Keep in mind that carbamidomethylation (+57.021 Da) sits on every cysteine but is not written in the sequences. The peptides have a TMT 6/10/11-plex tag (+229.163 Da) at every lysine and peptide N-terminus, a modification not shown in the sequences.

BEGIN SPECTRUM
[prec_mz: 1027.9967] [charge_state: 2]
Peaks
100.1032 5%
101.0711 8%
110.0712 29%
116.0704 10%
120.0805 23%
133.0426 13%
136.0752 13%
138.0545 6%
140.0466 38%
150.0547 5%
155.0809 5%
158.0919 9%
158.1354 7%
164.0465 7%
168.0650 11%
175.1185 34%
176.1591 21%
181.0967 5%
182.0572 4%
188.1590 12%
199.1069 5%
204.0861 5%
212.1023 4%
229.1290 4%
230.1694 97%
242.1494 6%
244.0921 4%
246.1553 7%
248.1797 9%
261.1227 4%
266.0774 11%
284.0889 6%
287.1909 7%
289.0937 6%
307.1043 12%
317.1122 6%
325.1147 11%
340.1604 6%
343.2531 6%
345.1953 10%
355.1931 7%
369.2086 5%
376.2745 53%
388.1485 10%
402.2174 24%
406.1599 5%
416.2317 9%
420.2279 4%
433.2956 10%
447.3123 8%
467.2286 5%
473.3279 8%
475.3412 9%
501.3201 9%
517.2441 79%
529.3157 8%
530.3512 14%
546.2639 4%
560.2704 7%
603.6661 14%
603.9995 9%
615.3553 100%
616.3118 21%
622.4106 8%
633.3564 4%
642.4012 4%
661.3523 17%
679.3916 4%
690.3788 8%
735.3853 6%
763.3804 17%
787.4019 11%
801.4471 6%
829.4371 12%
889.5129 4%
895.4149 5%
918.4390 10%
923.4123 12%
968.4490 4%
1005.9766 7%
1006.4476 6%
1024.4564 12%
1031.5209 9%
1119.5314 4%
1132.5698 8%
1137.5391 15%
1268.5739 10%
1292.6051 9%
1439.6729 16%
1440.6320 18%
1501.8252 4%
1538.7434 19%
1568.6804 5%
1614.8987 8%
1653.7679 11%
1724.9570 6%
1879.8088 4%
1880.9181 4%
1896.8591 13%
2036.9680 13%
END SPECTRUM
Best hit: GDDVFCTLMGDGALQAR, probability 99%
Modifications: only the fixed ones
Error: +1.2 ppm
Bond coverage: 13 of 16
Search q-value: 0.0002
Protein match: Ferric-chelate reductase 1 (NEMVEDRAFT_v1g246524, A7SP75)
Location: 213-229
Observed mass: 2053.979 Da
Residues the ladder does not order: G10-D11, G12-A13, L14-Q15
Explained peaks:
- y1, 175.1185
- y2, 246.1553
- y6, 615.3553
- y8, 787.4019
- y9, 918.4390
- y10, 1031.5209
- y11, 1132.5698
- y12, 1292.6051
- y13, 1439.6729
- y14, 1538.7434
- y15, 1653.7679
- b1, 287.1909
- b2, 402.2174
- b3, 517.2441
- b4, 616.3118
- b5, 763.3804
- b6, 923.4123
- b7, 1024.4564
- b8, 1137.5391
- b9, 1268.5739
- b11, 1440.6320
- b13, 1568.6804
- y1-NH3, 158.0919
- y2-NH3, 229.1290
- b7-H2O, 1006.4476
- b8-H2O, 1119.5314
- a5, 735.3853
- a6, 895.4149
- LQ internal, 242.1494
- DGA internal, 244.0921
- imm. Q, 101.0711
- imm. F, 120.0805
- imm. C(cam), 133.0426
- tag ion, 230.1694

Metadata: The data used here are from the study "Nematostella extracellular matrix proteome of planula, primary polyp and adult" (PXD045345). This sample is of Nematostella vectensis origin. Experimental condition: material: decellularized mesoglea (extracellular matrix). Cleavage enzyme: trypsin. Instrument used: Q Exactive.